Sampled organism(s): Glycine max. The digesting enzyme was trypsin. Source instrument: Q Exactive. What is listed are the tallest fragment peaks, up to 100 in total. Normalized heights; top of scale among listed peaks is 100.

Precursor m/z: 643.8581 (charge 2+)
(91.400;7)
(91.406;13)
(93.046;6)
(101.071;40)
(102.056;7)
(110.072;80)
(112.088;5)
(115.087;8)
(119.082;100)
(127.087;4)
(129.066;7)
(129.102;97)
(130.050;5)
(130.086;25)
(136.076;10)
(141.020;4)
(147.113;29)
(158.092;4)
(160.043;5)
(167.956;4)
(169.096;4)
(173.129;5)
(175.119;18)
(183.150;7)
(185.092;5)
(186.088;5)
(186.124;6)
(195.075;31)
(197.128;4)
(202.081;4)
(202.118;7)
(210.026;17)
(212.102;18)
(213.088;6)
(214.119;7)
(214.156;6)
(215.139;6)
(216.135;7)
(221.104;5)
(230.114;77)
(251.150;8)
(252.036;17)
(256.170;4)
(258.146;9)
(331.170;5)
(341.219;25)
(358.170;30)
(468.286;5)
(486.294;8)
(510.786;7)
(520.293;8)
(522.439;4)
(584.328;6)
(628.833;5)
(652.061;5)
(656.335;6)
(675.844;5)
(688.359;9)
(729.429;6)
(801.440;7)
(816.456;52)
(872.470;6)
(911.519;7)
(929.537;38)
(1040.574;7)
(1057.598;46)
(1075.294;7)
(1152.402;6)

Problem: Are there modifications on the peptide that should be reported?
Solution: No, none to report.

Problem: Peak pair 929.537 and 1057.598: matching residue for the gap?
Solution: A gap of 128.061 fits glutamine (Q), residue mass 128.059.

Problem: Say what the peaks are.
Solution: 101.071 [Q immonium], 102.056 [E immonium], 112.088 [R-NH3 immonium], 129.102 [y1-H2O], 130.086 [y1-NH3], 147.113 [y1], 202.118 [a2], 212.102 [b2-H2O], 213.088 [b2-NH3], 230.114 [b2], 258.146 [y2-H2O], 331.170 [int. SSR], 358.170 [b3], 468.286 [y4-H2O], 486.294 [y4], 520.293 [y9-H2O²⁺], 584.328 [y10-H2O²⁺], 729.429 [y6], 816.456 [y7], 911.519 [y8-H2O], 929.537 [y8], 1040.574 [y9-NH3], 1057.598 [y9]

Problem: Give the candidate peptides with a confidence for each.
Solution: TQQISSRPIEK
Match confidence: secure, 99%
Lower-ranked matches: none in contention

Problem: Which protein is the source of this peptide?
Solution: MPN domain-containing protein (LOC100790393, I1LMP2), residues 6 to 16; the same sequence is also encoded elsewhere (other genes: 2).

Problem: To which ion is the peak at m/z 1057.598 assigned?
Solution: m/z 1057.598 is assigned as y9, that is, the last 9 residues (QISSRPIEK), charge 1+.

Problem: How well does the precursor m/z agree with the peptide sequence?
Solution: From the calculated m/z, 643.8568, an error of +2.0 ppm follows.

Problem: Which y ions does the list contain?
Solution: y1, y4, y6, y7, y8 and y9.